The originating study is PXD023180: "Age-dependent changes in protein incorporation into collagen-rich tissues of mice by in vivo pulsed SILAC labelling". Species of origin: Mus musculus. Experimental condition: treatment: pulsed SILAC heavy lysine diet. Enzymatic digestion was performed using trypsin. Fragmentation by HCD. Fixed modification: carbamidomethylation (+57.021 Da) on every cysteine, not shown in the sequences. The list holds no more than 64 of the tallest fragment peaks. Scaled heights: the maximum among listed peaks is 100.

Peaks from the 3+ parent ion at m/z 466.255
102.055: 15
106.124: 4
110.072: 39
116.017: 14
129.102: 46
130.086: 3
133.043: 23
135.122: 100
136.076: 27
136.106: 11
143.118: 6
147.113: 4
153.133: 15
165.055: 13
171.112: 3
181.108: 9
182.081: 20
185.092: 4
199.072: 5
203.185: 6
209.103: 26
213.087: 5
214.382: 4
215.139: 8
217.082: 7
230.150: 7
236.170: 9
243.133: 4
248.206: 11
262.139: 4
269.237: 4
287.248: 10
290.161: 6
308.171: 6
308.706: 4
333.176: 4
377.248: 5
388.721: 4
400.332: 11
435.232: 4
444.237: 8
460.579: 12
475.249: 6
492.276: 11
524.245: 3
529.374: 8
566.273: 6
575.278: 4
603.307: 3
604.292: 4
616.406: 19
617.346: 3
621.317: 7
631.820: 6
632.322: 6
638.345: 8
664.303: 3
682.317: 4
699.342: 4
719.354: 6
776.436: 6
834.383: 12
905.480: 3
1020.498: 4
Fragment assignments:
102.055  imm E
133.043  imm C(cam)
135.122  y1-H2O
136.106  y1-NH3
153.133  y1
248.206  b2
269.237  y2-H2O
287.248  y2
308.706  y5 2+
377.248  b3
388.721  y6 2+
400.332  y3
444.237  y7-H2O 2+
460.579  prec-NH3 3+
475.249  b4-NH3
492.276  b4
529.374  y4
566.273  y9-H2O 2+
575.278  y9 2+
603.307  b5-H2O
604.292  b5-NH3
616.406  y5
621.317  b5
631.820  y10 2+
632.322  y10 2+ isotope
776.436  y6
905.480  y7
1020.498  y8
Sequences that fit:
  K[Label:13C(6)]LEDECSELK[Label:13C(6)]K[Label:13C(6)] (prob. 0.99)
Molecular formula: C39[13C]18H99N15O22S
Monoisotopic mass: 1395.7414 Da
Share of listed intensity explained: 49%
Cleavages seen: 10 of 10
Measured neutral mass: 1395.743 Da
Order taken from the database: none